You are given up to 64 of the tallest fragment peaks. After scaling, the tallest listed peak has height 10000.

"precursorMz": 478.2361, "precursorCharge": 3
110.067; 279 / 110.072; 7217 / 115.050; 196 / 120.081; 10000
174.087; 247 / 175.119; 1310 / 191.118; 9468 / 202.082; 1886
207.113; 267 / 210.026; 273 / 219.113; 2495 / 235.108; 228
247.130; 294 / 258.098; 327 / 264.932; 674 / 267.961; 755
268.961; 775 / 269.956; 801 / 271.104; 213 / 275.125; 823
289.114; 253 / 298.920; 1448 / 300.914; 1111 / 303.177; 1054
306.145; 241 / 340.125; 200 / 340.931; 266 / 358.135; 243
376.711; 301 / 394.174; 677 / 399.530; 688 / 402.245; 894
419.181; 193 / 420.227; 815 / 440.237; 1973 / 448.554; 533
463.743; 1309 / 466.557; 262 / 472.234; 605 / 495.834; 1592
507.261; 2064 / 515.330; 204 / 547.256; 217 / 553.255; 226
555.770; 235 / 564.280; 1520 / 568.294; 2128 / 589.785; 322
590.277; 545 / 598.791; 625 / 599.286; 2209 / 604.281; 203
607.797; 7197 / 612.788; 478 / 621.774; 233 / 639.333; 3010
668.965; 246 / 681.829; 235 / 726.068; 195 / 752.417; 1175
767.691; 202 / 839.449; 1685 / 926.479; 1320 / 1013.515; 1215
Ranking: {"AFSNSSSLAQHQR": "99%"}
Elemental formula: C59H93N21O21
Precursor mass error: +0.7 ppm
Intensity explained: 79%
Bonds covered: 11 of 12
Protein match: Zinc finger protein 583 (ZNF583, Q96ND8)
Position in protein: 444-456
Protein's organism: Homo sapiens
Measured neutral mass: 1431.686 Da
Order not shown by the fragments: A1-F2
Peak labels: 120.081 imm F; 191.118 a2; 110.072 imm H; 607.797 y11²⁺; 639.333 y5; 219.113 b2; 599.286 y11-NH3²⁺; 568.294 y4; 507.261 y9²⁺; 440.237 y3; 202.082 internal SN; 839.449 y7; 564.280 y10²⁺; 926.479 y8; 175.119 y1; 463.743 y8²⁺; 1013.515 y9; 752.417 y6; 303.177 y2; 420.227 y7²⁺; 598.791 y11-H2O²⁺; 472.234 p-H2O³⁺; 376.711 y6²⁺; 207.113 internal FS-CO; 289.114 internal SNS; 174.087 internal SN-CO; 306.145 b3; 555.770 y10-NH3²⁺; 235.108 internal FS; 271.104 internal SNS-H2O

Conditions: Species: Homo sapiens. Conditions of this sample: strain: U2OS; material: cells; method: Q Exactive HF; fraction: F5. Protein digestion was performed with trypsin. Fragmentation by HCD.